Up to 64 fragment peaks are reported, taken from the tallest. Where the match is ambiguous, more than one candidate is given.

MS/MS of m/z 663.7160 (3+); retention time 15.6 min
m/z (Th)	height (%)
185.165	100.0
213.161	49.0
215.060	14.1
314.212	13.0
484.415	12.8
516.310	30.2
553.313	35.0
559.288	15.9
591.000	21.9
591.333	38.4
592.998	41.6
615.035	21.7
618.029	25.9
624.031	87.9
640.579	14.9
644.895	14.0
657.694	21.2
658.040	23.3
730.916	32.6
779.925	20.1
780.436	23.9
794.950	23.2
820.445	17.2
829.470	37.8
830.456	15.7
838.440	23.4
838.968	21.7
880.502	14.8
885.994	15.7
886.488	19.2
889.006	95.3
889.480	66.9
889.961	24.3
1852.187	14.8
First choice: LVTSKGDKELRTGKEKVT - good
PTMs: none
Share of listed intensity explained: 47%
Bond coverage: 8 of 17
From protein: Fibrinogen alpha chain (FGA, P02671)
Location: 433-450
Precursor neutral mass: 1988.126 Da
Order taken from the database: L1-V2, G6-D7, L10-K16, V17-T18
Fragment ions: 185.165 [a2+], 213.161 [b2+], 314.212 [b3+], 516.310 [y9++], 592.998 [y16+++], 644.895 [y11++], 658.040 [precursor-NH3+++], 730.916 [y13++], 794.950 [y14++], 829.470 [b8+], 880.502 [y16-NH3++], 885.994 [b16++], 889.006 [y16++]

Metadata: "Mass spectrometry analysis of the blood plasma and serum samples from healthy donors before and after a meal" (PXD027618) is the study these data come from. The sample under study is from Homo sapiens. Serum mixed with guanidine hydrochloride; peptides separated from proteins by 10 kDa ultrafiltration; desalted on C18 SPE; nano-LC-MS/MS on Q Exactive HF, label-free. Sample conditions: material: blood serum; clinical group: healthy; extract: endogenous peptides (below 10 kDa ultrafiltrate, C18 desalted). Take into account that no protease digestion was applied to these peptides. Which instrument? Q Exactive HF.